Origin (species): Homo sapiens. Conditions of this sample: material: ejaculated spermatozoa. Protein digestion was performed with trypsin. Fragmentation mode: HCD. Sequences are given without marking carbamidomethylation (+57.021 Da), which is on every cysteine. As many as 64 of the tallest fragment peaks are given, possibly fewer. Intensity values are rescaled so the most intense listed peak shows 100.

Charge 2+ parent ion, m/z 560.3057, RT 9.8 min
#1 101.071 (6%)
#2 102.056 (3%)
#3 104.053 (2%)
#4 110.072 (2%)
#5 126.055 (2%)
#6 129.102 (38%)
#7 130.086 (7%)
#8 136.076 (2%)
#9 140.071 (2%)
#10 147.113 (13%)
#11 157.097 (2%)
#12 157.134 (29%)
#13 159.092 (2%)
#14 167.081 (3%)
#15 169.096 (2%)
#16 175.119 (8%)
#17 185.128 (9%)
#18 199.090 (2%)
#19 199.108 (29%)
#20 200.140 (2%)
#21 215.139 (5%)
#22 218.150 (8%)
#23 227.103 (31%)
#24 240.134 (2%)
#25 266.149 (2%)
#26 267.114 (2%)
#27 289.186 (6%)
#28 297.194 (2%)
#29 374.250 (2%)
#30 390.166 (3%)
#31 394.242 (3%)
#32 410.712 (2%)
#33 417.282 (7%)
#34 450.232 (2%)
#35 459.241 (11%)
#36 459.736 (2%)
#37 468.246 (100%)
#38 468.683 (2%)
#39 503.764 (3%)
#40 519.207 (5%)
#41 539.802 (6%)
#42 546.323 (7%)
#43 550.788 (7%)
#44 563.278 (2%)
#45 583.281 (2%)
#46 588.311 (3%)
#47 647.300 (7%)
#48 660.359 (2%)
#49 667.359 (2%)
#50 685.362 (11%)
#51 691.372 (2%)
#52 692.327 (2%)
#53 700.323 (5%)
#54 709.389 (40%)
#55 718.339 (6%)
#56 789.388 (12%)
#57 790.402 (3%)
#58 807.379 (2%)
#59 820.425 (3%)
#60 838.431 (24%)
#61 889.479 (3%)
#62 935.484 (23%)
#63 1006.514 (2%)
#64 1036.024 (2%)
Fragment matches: 147.113 is y1 +K; 218.150 is y2 +A; 289.186 is y3 +A; 417.282 is y4 +K; 546.323 is y5 +E; 709.389 is y6 +Y; 838.431 is y7 +E; 935.484 is y8 +P; 468.246 is y8²⁺; 1006.514 is y9 +A; 503.764 is y9²⁺; 185.128 is b2 +LA; 129.102 is y1-H2O; 130.086 is y1-NH3; 200.140 is y2-H2O; 691.372 is y6-H2O; 820.425 is y7-H2O; 410.712 is y7-H2O²⁺; 459.241 is y8-H2O²⁺; 459.736 is y8-NH3²⁺; 157.134 is a2; 169.096 is AP internal; 199.108 is PE-CO internal; 227.103 is PE internal; 390.166 is PEY internal; 519.207 is PEYE internal; 647.300 is PEYEK internal; 718.339 is PEYEKA internal; 102.056 is imm(E); 136.076 is imm(Y)
ID: LAPEYEKAAK - 99%
Mods: none; Molecular formula: C51H82N12O16; Calculated mass: 1118.5972 Da; Share of listed intensity explained: 79%; Cleavages seen: 9 of 9; Residues whose order the peaks leave open: none